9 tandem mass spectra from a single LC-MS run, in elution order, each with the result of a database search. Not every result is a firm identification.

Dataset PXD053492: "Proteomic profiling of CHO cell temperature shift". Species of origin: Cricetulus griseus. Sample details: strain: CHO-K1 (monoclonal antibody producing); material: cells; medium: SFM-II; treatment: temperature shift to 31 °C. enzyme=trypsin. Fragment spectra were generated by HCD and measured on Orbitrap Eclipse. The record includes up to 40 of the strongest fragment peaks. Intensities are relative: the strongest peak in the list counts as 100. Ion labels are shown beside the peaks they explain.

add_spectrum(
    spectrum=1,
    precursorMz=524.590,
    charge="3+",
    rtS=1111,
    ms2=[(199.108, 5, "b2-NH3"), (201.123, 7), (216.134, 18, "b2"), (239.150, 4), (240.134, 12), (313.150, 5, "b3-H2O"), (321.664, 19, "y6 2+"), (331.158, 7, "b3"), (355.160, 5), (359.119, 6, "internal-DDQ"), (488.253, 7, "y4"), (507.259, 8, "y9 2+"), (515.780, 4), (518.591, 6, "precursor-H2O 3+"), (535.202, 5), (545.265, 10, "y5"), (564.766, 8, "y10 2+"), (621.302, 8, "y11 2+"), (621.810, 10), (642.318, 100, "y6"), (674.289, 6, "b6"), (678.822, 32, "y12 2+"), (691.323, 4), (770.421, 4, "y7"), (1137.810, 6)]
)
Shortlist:
1) SKDLDDQKPGPSER [confident]
Chemical formula: C64H106N20O26
Explained intensity: 81%
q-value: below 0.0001
Observed mass: 1570.748 Da

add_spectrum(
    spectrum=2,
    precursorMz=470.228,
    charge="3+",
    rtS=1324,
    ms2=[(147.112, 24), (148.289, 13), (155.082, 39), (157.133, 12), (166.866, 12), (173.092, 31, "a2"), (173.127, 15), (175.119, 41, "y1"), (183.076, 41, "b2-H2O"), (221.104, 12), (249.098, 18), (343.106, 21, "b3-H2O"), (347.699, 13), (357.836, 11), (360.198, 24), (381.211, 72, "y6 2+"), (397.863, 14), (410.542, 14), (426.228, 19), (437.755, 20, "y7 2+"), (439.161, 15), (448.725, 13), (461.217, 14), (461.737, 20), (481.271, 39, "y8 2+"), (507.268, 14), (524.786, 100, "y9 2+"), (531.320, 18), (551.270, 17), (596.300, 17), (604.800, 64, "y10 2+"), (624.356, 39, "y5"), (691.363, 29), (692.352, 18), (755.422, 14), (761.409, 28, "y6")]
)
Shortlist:
1) EAC[Carbamidomethyl]SSIHVNHVR [confident]
Chemical formula: C57H93N21O19S
Explained intensity: 54%
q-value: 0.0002
Protein match: Acyl-coenzyme A thioesterase 9, mitochondrial (Acot9, G3I903)
Location: 39-50
Observed mass: 1407.662 Da

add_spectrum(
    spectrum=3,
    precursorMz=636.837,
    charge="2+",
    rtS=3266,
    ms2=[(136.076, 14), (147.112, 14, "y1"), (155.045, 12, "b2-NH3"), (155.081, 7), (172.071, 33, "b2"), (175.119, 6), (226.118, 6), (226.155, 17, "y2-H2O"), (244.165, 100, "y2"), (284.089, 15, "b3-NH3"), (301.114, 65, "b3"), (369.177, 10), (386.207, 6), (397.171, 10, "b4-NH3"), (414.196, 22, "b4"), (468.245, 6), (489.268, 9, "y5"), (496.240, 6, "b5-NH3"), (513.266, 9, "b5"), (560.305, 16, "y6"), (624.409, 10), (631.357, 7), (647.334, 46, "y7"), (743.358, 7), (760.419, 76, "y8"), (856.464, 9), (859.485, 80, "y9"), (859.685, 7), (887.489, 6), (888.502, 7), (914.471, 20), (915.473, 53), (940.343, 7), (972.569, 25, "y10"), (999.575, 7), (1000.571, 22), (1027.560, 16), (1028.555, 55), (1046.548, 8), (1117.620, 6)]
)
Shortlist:
1) GNEIVLSAGSTPK [probable]
Chemical formula: C54H93N15O20
Explained intensity: 65%
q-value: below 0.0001
Observed mass: 1271.659 Da

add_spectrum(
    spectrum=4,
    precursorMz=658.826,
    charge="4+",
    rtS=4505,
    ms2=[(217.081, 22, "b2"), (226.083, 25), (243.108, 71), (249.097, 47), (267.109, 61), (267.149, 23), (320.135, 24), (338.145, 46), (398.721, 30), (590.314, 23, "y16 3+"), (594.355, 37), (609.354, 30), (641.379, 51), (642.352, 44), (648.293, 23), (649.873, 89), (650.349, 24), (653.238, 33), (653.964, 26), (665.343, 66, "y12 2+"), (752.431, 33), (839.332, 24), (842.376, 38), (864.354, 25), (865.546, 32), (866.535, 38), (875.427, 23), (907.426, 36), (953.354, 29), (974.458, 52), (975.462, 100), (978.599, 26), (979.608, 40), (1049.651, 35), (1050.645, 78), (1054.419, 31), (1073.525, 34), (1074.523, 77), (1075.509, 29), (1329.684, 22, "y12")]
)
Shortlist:
1) TDFKEQDPQTLPSHLC[Carbamidomethyl]TSSLLSK [possible]
Observed mass: 2631.275 Da

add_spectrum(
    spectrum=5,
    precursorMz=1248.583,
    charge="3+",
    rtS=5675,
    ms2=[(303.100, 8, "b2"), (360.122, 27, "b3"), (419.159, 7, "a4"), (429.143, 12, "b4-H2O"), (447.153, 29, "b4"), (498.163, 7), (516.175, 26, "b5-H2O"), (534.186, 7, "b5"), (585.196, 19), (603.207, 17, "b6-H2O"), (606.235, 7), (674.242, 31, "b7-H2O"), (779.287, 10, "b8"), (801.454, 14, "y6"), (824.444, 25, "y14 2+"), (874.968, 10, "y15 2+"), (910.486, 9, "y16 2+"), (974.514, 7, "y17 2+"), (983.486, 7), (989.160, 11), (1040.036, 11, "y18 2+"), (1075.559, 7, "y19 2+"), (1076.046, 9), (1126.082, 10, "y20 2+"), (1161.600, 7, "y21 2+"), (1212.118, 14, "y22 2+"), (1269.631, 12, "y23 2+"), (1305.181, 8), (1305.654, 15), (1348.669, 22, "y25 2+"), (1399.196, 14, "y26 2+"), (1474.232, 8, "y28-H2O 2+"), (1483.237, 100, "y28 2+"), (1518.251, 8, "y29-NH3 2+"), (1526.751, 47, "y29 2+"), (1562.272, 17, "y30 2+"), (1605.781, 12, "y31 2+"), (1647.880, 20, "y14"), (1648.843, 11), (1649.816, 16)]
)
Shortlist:
1) [Acetyl]-MEGSSSASPATSADTATAMQATPAALEHLDQEQIKR [confident]
Chemical formula: C153H251N45O60S2
Explained intensity: 83%
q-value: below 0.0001
Protein match: Ribosomal L1 domain-containing protein 1 (Rsl1d1, G3GWL7)
Location: 1-36
Observed mass: 3742.727 Da

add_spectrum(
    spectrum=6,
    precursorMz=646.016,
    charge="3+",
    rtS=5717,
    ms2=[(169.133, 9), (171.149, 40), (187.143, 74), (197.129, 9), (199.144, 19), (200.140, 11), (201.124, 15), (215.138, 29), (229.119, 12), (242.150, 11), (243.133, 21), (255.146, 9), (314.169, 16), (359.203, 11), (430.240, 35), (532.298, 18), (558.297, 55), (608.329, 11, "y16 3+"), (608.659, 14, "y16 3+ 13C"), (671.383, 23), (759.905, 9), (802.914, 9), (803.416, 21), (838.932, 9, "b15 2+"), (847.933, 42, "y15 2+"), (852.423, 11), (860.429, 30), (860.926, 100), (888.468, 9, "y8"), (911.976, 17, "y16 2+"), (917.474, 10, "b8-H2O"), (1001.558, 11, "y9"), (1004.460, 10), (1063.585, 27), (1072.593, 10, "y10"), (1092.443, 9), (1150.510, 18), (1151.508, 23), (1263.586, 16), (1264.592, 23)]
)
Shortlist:
1) IKENELHALEEELAGLK [probable]
Chemical formula: C85H142N22O29
Explained intensity: 15%
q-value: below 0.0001
Protein match: Structural maintenance of chromosomes protein (Smc2, A0A9J7JAN7)
Location: 690-706
Observed mass: 1935.026 Da
Further peaks fit a co-eluting peptide: TLDSWRDEFLIQASPR, charge 3, m/z 645.33; its peaks: b2 215.138, y3 359.203, y4 430.240, y5 558.297, y6 671.383

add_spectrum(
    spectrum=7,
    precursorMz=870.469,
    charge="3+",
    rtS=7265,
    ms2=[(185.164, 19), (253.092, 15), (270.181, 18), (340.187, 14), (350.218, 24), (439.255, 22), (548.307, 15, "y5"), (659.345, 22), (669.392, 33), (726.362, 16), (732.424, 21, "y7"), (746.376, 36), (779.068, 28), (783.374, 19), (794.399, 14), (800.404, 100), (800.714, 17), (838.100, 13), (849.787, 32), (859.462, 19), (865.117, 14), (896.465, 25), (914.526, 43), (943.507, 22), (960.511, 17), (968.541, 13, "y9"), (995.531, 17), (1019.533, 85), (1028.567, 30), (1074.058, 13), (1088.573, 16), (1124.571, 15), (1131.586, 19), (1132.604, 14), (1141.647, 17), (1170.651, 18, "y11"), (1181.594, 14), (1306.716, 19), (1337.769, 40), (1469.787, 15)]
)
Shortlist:
1) IIHDNFGIVEGLMTTVHAITATQK [unlikely]
2) IIHNNFGIVEGLMTTVHAITATQK via the M+1 peak [unlikely]
Another sequence also explains some of the peaks.
Observed mass: 2608.385 Da

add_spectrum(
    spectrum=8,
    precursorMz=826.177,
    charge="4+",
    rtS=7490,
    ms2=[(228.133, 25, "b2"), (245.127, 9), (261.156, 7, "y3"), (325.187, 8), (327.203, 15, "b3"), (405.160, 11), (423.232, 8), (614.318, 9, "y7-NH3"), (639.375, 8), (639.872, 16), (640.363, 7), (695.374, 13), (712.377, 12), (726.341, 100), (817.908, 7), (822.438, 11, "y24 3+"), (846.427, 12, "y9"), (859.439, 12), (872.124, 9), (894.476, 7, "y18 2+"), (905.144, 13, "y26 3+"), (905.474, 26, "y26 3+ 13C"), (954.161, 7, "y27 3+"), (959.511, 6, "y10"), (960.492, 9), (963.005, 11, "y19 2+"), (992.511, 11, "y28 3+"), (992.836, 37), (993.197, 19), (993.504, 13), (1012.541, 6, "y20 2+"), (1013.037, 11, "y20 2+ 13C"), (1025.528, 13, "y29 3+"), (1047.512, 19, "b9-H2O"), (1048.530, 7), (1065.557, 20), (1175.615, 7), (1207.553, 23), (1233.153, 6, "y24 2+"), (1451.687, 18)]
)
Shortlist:
1) NLVDFTFVENVVHGHILAAEHLSQDAALGGK [probable]
Chemical formula: C148H229N41O45
Explained intensity: 37%
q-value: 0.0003
Observed mass: 3300.679 Da
Further peaks fit a co-eluting peptide: TVPFC[Carbamidomethyl]STFAAFFTR, charge 2, m/z 826.39; its peaks: y3 423.232, y6 712.377, y8 960.492, y10 1207.553, y12 1451.687

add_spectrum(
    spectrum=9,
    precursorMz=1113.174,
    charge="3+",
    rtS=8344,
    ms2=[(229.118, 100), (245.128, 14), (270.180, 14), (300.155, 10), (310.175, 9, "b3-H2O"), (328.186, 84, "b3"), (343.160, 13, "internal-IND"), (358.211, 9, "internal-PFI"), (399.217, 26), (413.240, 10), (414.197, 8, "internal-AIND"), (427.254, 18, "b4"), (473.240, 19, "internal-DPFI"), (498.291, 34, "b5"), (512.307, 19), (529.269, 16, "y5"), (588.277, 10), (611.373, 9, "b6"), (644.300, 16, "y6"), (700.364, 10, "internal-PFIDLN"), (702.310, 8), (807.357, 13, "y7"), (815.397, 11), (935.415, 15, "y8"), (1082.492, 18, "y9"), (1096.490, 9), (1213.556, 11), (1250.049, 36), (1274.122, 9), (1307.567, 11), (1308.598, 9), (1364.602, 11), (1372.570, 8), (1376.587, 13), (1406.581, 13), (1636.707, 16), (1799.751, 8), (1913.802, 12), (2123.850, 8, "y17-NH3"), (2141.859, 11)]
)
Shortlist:
1) VDIVAINDPFIDLNC[Carbamidomethyl]M[Oxidation]VYM[Oxidation]FQYDSTHGK [probable]
Chemical formula: C148H221N35O47S3
Explained intensity: 43%
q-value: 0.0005
Observed mass: 3336.500 Da